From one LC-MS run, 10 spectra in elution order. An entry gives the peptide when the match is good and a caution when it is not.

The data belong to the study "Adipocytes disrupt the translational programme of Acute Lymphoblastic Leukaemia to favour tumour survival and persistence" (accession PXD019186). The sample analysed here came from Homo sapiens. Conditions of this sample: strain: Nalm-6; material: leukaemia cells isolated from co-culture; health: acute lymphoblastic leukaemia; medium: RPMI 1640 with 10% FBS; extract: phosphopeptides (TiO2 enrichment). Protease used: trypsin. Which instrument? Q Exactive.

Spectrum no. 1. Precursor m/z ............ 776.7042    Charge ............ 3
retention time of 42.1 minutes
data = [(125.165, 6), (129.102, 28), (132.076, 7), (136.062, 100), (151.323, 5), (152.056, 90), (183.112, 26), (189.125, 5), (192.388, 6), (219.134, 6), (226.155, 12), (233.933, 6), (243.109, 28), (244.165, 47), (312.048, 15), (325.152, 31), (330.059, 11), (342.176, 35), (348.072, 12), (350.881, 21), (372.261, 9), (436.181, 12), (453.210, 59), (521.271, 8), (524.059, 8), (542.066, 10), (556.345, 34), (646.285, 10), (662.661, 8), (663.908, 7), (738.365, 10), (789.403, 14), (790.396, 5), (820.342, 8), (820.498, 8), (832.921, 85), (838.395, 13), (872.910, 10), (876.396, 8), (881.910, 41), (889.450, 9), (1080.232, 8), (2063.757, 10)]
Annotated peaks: 244.165 [y2 +PK] | 372.261 [y3 +K] | 556.345 [y5 +PS] | 838.395 [y15 2+] | 881.910 [y16 2+ +S] | 325.152 [b3 +[Gln->pyro-Glu]-QVN] | 453.210 [b4 +Q] | 129.102 [y1-H2O] | 226.155 [y2-H2O] | 789.403 [y15-H3PO4 2+] | 832.921 [y16-H3PO4 2+] | 872.910 [y16-H2O 2+] | 436.181 [b4-NH3] | 183.112 [a2] | 243.109 [int(NQ)] | 342.176 [int(VNQ)]
Sequence: [Gln->pyro-Glu]-QVNQISGAHNTSDKQT[Phospho]PSKPK (moderate, 70%); [Gln->pyro-Glu]-QVNQISGAHNTS[Phospho]DKQTPSKPK (very low, 10%); [Gln->pyro-Glu]-QVNQISGAHNT[Phospho]SDKQTPSKPK (very low, 5%)
Protein: Denticleless protein homolog (DTL, Q9NZJ0)

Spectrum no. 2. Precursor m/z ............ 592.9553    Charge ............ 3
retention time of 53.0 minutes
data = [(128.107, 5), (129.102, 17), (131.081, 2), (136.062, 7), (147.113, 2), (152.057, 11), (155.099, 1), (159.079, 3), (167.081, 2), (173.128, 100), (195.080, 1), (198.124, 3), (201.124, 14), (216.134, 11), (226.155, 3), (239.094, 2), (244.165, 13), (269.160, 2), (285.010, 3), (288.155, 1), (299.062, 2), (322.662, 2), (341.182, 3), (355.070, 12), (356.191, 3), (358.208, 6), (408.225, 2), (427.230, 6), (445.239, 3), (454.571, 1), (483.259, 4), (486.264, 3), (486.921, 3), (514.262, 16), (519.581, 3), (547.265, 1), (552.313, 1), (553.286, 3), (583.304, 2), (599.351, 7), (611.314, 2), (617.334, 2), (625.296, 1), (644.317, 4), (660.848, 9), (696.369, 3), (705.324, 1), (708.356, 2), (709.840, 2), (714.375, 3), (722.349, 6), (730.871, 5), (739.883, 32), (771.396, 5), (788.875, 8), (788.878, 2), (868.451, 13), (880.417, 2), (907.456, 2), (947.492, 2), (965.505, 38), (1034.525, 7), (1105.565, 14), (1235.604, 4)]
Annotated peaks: 147.113 [y1 +K] | 244.165 [y2 +P] | 358.208 [y3 +N] | 486.264 [y4 +Q] | 599.351 [y5 +L] | 714.375 [y6 +D] | 771.396 [y7 +G] | 868.451 [y8 +P] | 965.505 [y9 +P] | 483.259 [y9 2+] | 709.840 [y13 2+] | 788.875 [y15 2+ +SA] | 201.124 [b2 +SI] | 288.155 [b3 +S] | 129.102 [y1-H2O] | 226.155 [y2-H2O] | 696.369 [y6-H2O] | 947.492 [y9-H2O] | 1034.525 [y10-H3PO4] | 1105.565 [y11-H3PO4] | 553.286 [y11-H3PO4 2+] | 617.334 [y12-H3PO4 2+] | 660.848 [y13-H3PO4 2+] | 739.883 [y15-H3PO4 2+] | 341.182 [b4-H2O] | 173.128 [a2] | 198.124 [int(SK-H2O)] | 216.134 [int(SK)] | 356.191 [int(LQN)] | 625.296 [int(PGDLQN)]
Sequence: SISASKAS[Phospho]PPGDLQNPK (very high, 99%)
Monoisotopic mass: 1775.8455 Da | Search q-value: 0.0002 | Protein: DNA fragmentation factor subunit alpha (DFFA, O00273) | Order not fixed by the main ion series: S1-I2, S5-S8

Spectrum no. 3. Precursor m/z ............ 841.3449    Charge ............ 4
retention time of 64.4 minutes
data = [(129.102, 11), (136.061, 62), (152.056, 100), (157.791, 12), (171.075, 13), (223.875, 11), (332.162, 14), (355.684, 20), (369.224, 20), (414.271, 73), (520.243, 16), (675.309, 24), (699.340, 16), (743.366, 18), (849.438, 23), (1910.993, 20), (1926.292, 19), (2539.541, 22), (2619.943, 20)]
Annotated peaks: 414.271 [y4] | 849.438 [y7 +C[Carbamidomethyl]FQ] | 699.340 [b6] | 129.102 [y1-H2O] | 520.243 [b9-H3PO4 2+]
Sequence: KQEAQNEQT[Phospho]SEPSNMDGNSGDADC[Carbamidomethyl]FQPAVK (very low, 20%); KQEAQNEQTS[Phospho]EPSNMDGNSGDADC[Carbamidomethyl]FQPAVK (very low, 15%); KQEAQNEQTSEPS[Phospho]NMDGNSGDADC[Carbamidomethyl]FQPAVK (very low, 10%); KQEAQNEQTSEPSNMDGNS[Phospho]GDADC[Carbamidomethyl]FQPAVK (very low, 10%)

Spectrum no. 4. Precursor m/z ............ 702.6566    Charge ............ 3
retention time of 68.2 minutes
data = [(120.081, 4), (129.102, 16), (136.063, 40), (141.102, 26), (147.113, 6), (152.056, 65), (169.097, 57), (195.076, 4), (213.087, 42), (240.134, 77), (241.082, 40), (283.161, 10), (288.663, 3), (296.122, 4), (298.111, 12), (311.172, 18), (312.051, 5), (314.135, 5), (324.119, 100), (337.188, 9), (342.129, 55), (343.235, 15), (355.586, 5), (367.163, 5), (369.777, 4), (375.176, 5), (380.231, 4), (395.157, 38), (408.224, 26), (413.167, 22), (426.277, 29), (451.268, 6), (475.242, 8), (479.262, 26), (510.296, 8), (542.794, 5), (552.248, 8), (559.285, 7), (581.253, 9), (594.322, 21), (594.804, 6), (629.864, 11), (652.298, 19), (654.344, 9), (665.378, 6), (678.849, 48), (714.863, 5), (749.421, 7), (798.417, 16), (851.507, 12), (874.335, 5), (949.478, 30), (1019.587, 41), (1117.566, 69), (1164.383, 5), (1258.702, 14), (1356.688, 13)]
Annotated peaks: 147.113 [y1 +K] | 343.235 [y3 +PV] | 949.478 [y8] | 475.242 [y8 2+] | 1117.566 [y10 +PA] | 559.285 [y10 2+] | 594.804 [y11 2+ +A] | 1356.688 [y13 +PA] | 678.849 [y13 2+] | 798.417 [y16 2+ +PAA] | 129.102 [y1-H2O] | 426.277 [y4-H3PO4] | 851.507 [y8-H3PO4] | 1019.587 [y10-H3PO4] | 510.296 [y10-H3PO4 2+] | 1258.702 [y13-H3PO4] | 629.864 [y13-H3PO4 2+] | 665.378 [y14-H3PO4 2+] | 749.421 [y16-H3PO4 2+] | 241.082 [b2-H3PO4] | 342.129 [b3-H3PO4] | 413.167 [b4-H3PO4] | 581.253 [b6-H3PO4] | 652.298 [b7-H3PO4] | 141.102 [int(AP-CO)] | 169.097 [int(AP)] | 240.134 [int(APA)] | 311.172 [int(APAA)] | 337.188 [int(PAAP)] | 408.224 [int(PAAPA)] | 479.262 [int(PAAPAA)] | 594.322 [int(PAPAEK)]
Sequence: [Acetyl]-S[Phospho]ETAPAAPAAPAPAEKT[Phospho]PVK (moderate, 80%); [Acetyl]-SET[Phospho]APAAPAAPAPAEKT[Phospho]PVK (very low, 20%)
Protein: Histone H1.4 (H1-4, P10412)

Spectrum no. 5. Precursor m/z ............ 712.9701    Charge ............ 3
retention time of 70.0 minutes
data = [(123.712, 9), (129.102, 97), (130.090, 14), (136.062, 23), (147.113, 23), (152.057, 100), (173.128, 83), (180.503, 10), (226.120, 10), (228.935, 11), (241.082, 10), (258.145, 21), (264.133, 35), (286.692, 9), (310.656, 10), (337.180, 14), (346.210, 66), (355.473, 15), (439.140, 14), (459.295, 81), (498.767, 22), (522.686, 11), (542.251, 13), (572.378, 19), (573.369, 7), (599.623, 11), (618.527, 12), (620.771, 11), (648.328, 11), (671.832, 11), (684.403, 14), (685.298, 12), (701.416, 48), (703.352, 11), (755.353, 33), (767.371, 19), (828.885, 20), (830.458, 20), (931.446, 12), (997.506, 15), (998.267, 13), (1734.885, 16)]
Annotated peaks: 147.113 [y1 +K] | 346.210 [y3 +AQ] | 459.295 [y4 +L] | 572.378 [y5 +I] | 286.692 [y5 2+] | 701.416 [y6 +E] | 830.458 [y7 +E] | 129.102 [y1-H2O] | 258.145 [y2-NH3] | 684.403 [y6-NH3] | 173.128 [a2]
Sequence: SLKES[Phospho]EQES[Phospho]EEEILAQK (very low, 35%); S[Phospho]LKESEQES[Phospho]EEEILAQK (very low, 35%); S[Phospho]LKES[Phospho]EQESEEEILAQK (very low, 20%)
Protein: HIRA-interacting protein 3 (HIRIP3, Q9BW71)

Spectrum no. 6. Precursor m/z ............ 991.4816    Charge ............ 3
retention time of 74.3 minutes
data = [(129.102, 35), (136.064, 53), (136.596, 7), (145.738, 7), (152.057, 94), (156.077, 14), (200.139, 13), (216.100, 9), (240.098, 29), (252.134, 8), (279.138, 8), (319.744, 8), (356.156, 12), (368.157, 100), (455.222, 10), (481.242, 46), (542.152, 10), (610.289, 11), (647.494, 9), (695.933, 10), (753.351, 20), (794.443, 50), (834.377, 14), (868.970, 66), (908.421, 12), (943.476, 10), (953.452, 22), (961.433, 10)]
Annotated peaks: 794.443 [y7] | 961.433 [y8 +S[Phospho]] | 240.098 [b2 +[Gln->pyro-Glu]-QQ] | 368.157 [b3 +Q] | 481.242 [b4 +L] | 610.289 [b5 +E] | 129.102 [y1-H2O] | 868.970 [y16-H3PO4 2+] | 200.139 [int(AK)]
Sequence: [Gln->pyro-Glu]-QQQLEEEAAKPPEPEKPVS[Phospho]PPPVEQK (high, 90%)
Monoisotopic mass: 2971.4216 Da | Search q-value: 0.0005 | Protein: Nuclear receptor corepressor 1 (NCOR1, O75376) | Order not fixed by the main ion series: Q1-Q2, E6-V18, P20-K26

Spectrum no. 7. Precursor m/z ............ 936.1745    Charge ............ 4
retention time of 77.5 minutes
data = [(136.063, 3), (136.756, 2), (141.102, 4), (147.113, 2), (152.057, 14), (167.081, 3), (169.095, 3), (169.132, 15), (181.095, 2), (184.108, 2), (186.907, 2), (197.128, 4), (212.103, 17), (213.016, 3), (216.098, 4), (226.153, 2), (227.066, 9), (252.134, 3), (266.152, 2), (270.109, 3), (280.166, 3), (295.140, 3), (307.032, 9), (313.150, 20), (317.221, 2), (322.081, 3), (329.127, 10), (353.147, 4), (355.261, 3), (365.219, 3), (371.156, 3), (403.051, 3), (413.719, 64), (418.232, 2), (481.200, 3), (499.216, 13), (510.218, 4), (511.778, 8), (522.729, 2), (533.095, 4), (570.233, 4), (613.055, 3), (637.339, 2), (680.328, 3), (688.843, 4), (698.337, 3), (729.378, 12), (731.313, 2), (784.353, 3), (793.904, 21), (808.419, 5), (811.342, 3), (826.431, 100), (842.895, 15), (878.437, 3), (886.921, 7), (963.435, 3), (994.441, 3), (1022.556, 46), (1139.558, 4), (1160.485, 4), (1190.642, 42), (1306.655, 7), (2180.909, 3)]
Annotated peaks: nothing assigned
Sequence: no confident match

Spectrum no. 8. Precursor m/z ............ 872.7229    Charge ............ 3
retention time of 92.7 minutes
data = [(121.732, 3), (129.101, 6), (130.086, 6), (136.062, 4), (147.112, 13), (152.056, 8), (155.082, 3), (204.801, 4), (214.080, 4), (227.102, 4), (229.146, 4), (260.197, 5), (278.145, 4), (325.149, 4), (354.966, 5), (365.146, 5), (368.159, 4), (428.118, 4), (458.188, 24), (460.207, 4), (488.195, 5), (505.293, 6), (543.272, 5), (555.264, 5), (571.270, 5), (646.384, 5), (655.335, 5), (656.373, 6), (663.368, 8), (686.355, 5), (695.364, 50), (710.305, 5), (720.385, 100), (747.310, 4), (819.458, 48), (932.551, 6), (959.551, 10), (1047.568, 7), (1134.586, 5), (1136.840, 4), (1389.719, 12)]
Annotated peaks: 147.112 [y1 +K] | 260.197 [y2 +L] | 505.293 [y5 +SSA] | 663.368 [y7 +SA] | 720.385 [y8 +G] | 819.458 [y9 +V] | 932.551 [y10 +L] | 1047.568 [y11 +D] | 1134.586 [y12 +S] | 1389.719 [y15 +PGT] | 695.364 [y15 2+] | 488.195 [b5] | 747.310 [b8 +STA] | 129.101 [y1-H2O] | 130.086 [y1-NH3] | 686.355 [y15-H2O 2+] | 155.082 [int(PG)] | 227.102 [int(PE)] | 458.188 [int(PGTSD)] | 571.270 [int(PGTSDL)]
Sequence: SDDGLSTASS[Phospho]PEPGTSDLVGSASSALK (moderate, 70%); SDDGLSTAS[Phospho]SPEPGTSDLVGSASSALK (very low, 20%)
Protein: BCL11 transcription factor A (BCL11A, Q9H165)

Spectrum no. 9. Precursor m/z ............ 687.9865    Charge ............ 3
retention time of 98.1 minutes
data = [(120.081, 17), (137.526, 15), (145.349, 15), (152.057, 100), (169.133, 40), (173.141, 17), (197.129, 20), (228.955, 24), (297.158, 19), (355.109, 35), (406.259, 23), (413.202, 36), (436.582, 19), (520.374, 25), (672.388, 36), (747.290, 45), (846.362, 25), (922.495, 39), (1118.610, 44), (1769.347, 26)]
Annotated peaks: 672.388 [y6] | 922.495 [y8 +YS] | 1118.610 [y10 +PV] | 747.290 [b7-H3PO4] | 846.362 [b8-H3PO4] | 413.202 [int(PSID)]
Sequence: S[Phospho]LSM[Oxidation]DSQVPVYSPSIDLK (very low, 35%); SLS[Phospho]M[Oxidation]DSQVPVYSPSIDLK (very low, 10%); SLSM[Oxidation]DS[Phospho]QVPVYSPSIDLK (very low, 10%)

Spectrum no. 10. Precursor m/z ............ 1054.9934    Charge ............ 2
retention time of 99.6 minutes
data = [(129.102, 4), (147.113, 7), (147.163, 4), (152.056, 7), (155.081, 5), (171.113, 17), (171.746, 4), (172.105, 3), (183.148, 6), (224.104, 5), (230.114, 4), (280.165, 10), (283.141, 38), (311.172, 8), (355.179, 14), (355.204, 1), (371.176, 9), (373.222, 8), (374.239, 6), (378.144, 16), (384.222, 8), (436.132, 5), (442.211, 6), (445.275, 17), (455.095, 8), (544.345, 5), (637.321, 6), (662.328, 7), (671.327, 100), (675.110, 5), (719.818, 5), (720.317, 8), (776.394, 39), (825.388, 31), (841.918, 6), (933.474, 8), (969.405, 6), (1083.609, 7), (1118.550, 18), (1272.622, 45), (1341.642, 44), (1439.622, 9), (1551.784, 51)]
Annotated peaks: 147.113 [y1 +K] | 374.239 [y4 +GAV] | 445.275 [y5 +A] | 544.345 [y6 +V] | 933.474 [y9 +MEE] | 1118.550 [y11 +GQ] | 1272.622 [y13 +PG] | 1439.622 [y14 +S[Phospho]] | 720.317 [y14 2+] | 825.388 [y16 2+ +PL] | 171.113 [b2 +VA] | 129.102 [y1-H2O] | 1341.642 [y14-H3PO4] | 671.327 [y14-H3PO4 2+] | 1551.784 [y16-H3PO4] | 776.394 [y16-H3PO4 2+] | 841.918 [y17-H3PO4 2+] | 311.172 [b4-H2O] | 442.211 [b5-H2O] | 155.081 [int(PG)] | 230.114 [int(AAS)] | 378.144 [int(PLS[Phospho])]
Sequence: VAASMPLS[Phospho]PGGQMEEVAGAVK (very high, 99%)
Monoisotopic mass: 2107.9683 Da | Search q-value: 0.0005 | Protein: Histone-lysine N-methyltransferase 2B (KMT2B, Q9UMN6) | Order not fixed by the main ion series: V1-A2, A3-M5, P6-L7, P9-G10, G11-Q12, M13-E15, G18-V20